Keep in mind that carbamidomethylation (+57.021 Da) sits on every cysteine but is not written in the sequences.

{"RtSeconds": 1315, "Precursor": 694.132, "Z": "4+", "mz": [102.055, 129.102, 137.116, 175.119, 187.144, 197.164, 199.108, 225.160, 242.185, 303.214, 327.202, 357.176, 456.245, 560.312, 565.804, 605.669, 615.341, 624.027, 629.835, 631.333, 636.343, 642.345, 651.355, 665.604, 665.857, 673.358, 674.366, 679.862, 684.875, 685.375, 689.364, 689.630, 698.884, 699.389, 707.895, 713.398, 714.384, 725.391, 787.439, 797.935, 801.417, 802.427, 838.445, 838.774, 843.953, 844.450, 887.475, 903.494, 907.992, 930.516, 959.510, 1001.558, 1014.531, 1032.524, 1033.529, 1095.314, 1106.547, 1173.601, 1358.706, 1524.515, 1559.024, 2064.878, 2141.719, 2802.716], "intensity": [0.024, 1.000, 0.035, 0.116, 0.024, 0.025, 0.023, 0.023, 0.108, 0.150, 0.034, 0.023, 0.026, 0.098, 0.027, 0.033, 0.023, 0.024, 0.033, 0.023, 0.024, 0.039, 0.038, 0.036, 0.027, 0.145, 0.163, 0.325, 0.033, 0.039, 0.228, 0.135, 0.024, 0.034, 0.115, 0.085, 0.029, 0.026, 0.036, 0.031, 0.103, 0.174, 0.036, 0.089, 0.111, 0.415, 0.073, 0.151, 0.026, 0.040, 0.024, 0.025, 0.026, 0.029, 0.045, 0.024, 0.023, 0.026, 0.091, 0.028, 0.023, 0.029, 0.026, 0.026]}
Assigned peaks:
- y1, 175.119
- y2, 303.214
- y4, 560.312
- y5, 689.364
- y6, 802.427
- y7, 903.494
- y8, 1032.524
- y10++, 631.333
- y11, 1358.706
- y11++, 679.862
- y14++, 843.953
- y15++, 907.992
- y15+++, 605.669
- y21+++, 844.450
- b2, 242.185
- b11++, 651.355
- b12++, 707.895
- y8-H2O, 1014.531
- b2-NH3, 225.160
- b11-H2O++, 642.345
- b12-H2O++, 698.884
- b12-NH3++, 699.389
- b14-H2O++, 797.935
- precursor-NH3++++, 689.630
- internal-PT, 199.108
- internal-PTK, 327.202
- internal-PTKE, 456.245
- imm(E), 102.055
- y8 M+1, 1033.529
Best candidate: LKKTETQEKNTLPTKETIEQEKR isolated at M+1 (confidence 0.90)
PTMs: none
Monoisotopic mass: 2771.5029 Da
Protein match: Thymosin beta-10 (TMSB10, P63313)
Organism: Homo sapiens
Order taken from the database: L1-K2, K3-E8, N10-T11, T14-K15, Q20-E21

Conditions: Origin (species): Homo sapiens. The sample: material: cell lysate; method: SILAC, Q Exactive; silac pair: MCF-10A vs MCF-7. Digestion enzyme: trypsin. Ions fragmented via HCD.